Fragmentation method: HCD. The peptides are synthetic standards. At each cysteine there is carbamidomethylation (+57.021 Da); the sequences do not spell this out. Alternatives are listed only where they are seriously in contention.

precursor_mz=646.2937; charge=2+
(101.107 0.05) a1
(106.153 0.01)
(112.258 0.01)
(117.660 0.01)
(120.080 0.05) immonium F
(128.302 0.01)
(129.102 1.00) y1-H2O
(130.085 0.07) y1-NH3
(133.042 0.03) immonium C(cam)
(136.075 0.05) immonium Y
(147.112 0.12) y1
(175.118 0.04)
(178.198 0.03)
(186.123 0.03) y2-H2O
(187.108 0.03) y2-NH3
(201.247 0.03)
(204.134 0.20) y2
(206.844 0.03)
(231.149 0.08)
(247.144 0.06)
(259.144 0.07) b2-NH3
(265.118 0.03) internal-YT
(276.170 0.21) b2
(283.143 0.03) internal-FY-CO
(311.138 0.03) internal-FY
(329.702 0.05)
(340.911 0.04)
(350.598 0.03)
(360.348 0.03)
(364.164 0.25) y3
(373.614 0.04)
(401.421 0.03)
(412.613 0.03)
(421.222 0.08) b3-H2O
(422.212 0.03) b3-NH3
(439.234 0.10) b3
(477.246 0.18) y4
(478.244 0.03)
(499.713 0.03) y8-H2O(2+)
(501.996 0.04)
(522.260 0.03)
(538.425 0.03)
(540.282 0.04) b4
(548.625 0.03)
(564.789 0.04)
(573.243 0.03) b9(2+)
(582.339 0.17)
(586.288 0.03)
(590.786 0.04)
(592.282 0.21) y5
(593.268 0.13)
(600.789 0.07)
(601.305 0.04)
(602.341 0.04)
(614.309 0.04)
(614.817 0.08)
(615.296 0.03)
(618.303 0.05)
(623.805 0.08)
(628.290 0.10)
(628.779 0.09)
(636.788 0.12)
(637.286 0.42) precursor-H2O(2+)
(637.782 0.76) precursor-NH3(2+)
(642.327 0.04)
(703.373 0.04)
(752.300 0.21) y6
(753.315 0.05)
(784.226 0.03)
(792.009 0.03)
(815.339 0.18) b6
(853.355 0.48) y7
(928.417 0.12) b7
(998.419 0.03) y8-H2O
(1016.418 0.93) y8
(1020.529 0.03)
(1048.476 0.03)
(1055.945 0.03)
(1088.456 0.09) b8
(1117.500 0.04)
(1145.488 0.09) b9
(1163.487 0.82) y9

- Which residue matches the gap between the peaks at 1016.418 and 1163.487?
  Peak-to-peak difference 147.069; matches phenylalanine (F), residue mass 147.068.

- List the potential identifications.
  - KFYTCDICGK (99%)